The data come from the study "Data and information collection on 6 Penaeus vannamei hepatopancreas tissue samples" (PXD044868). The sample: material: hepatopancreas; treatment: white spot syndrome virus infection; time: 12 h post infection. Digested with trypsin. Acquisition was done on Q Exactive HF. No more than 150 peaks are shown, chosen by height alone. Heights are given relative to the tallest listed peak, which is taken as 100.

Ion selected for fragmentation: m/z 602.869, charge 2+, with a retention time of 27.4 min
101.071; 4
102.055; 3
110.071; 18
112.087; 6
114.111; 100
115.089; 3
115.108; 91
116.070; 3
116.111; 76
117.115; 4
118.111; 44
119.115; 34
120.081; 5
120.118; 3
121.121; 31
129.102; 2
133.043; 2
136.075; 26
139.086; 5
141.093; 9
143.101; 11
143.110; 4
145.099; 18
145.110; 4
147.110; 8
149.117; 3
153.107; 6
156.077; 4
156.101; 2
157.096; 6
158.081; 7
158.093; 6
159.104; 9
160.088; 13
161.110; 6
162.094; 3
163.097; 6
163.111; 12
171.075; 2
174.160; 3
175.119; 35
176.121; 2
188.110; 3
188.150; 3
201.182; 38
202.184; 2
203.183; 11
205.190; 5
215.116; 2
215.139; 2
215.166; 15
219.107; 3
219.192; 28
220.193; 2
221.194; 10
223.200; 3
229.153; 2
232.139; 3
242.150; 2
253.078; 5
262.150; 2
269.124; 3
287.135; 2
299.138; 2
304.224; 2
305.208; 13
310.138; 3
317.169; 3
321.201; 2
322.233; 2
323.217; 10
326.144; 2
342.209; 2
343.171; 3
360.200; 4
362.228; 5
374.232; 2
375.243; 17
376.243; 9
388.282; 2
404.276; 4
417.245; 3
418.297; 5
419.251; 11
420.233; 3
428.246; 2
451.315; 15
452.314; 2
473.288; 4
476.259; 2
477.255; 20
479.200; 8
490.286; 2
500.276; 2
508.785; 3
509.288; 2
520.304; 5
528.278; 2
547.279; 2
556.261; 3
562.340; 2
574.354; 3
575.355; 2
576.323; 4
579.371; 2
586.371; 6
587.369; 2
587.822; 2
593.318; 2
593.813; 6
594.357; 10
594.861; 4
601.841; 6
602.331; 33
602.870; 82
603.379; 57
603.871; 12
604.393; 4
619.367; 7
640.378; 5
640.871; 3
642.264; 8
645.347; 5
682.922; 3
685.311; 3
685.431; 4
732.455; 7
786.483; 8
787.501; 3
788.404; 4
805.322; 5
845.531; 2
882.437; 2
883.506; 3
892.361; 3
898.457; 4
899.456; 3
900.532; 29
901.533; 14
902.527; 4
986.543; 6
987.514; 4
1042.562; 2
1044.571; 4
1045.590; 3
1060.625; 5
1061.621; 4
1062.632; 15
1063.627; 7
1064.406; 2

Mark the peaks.
y1 175.119 | y2 232.139 | y3 360.200 | y4 473.288 | y5 586.371 | y6 685.431 | y7 786.483 | b1 419.251 | b2 520.304 | b3 619.367 | b4 732.455 | b5 845.531 | y1-NH3 158.093 | y2-NH3 215.116 | y3-NH3 343.171 | parent-NH3 2+ 594.357 | parent 2+ 602.870 | immonium Q 101.071 | immonium R-NH3 112.087 | tag reporter 114.111 | tag reporter 115.108 | tag reporter 116.111 | tag reporter 117.115 | tag reporter 118.111 | tag reporter 119.115 | tag reporter 120.118 | tag reporter 121.121 | y1 isotope 176.121 | y5 isotope 587.369 | parent-NH3 2+ isotope 594.861

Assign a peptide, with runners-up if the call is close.
  [iTRAQ8plex]-NTVLIQGR (prob. 99%)

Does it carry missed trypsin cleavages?
Missed sites: 0.

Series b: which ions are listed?
b1, b2, b3, b4 and b5.

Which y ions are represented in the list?
y1, y2, y3, y4, y5, y6 and y7.